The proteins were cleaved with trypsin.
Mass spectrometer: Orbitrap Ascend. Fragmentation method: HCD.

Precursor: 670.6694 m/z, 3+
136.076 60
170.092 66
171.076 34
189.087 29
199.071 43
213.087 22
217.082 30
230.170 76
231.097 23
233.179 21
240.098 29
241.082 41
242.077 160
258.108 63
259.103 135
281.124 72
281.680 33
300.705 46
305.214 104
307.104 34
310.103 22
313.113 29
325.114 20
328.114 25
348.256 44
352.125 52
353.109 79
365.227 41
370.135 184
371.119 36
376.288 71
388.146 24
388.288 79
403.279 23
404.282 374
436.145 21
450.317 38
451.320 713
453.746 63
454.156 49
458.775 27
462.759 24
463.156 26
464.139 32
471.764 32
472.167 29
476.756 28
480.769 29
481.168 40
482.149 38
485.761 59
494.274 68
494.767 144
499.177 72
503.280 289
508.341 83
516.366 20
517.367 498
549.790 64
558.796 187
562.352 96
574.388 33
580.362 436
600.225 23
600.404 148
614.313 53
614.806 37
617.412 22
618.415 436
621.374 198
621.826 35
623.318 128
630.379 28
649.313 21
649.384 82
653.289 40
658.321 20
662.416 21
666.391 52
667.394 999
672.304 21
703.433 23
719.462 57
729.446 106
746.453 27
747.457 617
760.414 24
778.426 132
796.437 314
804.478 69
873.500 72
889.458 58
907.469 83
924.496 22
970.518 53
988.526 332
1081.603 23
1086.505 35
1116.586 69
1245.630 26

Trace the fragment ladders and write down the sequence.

The precursor sits at m/z 670.6694 with charge 3+, so the neutral mass is 2008.986 Da.

Stepping through the y ions from the C-terminus, beginning from water plus a proton (19.018):
y1 451.320: +432.302 = K(+304.21)
y2 580.362: +129.042 = E
y3 667.394: +87.032 = S
y4 796.437: +129.043 = E
y5 924.496: +128.059 = Q
Final y -> MH+: 1085.50 = a gap of unknown composition

We read the b series from the N-terminus, starting from a proton (1.007):
b1 404.282: +403.275 = V with the terminal +304.21
b2 517.367: +113.085 = L/I
b3 618.415: +101.048 = T
b4 747.457: +129.042 = E
b5 804.478: +57.021 = G
b(n) 1086.505: +282.027 = a gap of unknown composition

Reading, N- to C-terminus: [TMTpro]-VLTEG<282.027>QESEK[TMTpro] (unresolved stretches are given as masses). Any L could be I.

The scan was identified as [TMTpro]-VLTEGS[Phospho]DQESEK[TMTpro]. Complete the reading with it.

The gap of 282.027 is S[Phospho]D, calculated 282.025.
Whole peptide: calculated 2008.985 Da, measured 2008.986.

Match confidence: 99%
Interpreted peaks: 667.394 y3, 451.320 y1, 747.457 b4, 517.367 b2, 618.415 b3, 580.362 y2, 404.282 b1, 988.526 b7-98, 796.437 y4, 600.404 b3-18, 778.426 y4-18, 729.446 b4-18, 305.214 tag ion, 562.352 y2-18, 907.469 y5-17, 649.384 y3-18, 873.500 b6-98, 376.288 a1, 1116.586 b8-98, 804.478 b5, 453.746 y5-18^2+, 258.108 internal QE, 719.462 a4, 199.071 internal ES-18, 1086.505 b7, 281.680 y2-18^2+, 217.082 internal ES, 189.087 internal ES-28, 240.098 internal QE-18, 1245.630 b9-98, 231.097 internal TE, 924.496 y5, 213.087 internal TE-18